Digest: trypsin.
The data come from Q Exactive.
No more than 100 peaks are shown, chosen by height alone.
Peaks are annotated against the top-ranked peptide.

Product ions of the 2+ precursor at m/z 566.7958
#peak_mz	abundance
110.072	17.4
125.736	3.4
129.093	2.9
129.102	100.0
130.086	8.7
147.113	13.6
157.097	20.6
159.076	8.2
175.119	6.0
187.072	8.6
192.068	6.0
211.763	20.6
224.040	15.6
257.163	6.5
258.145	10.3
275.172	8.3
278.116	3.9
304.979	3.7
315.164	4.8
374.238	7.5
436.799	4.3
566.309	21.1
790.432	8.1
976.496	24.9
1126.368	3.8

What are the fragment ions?
- 147.113: y1
- 275.172: y2
- 374.238: y3
- 790.432: y7
- 976.496: y9
- 157.097: b2
- 130.086: y1-NH3
- 257.163: y2-H2O
- 258.145: y2-NH3
- 129.102: a2
- 159.076: internal-GE-CO
- 187.072: internal-GE

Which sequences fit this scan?
GVGESTDIVQK (confidence 99%)

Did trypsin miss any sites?
No, none.

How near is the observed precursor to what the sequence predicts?
Calculated m/z 566.7959 implies an error of -0.1 ppm.

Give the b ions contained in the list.
b2.

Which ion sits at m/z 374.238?
For m/z 374.238, the assignment is y3: the last 3 residues (VQK), charge 1+.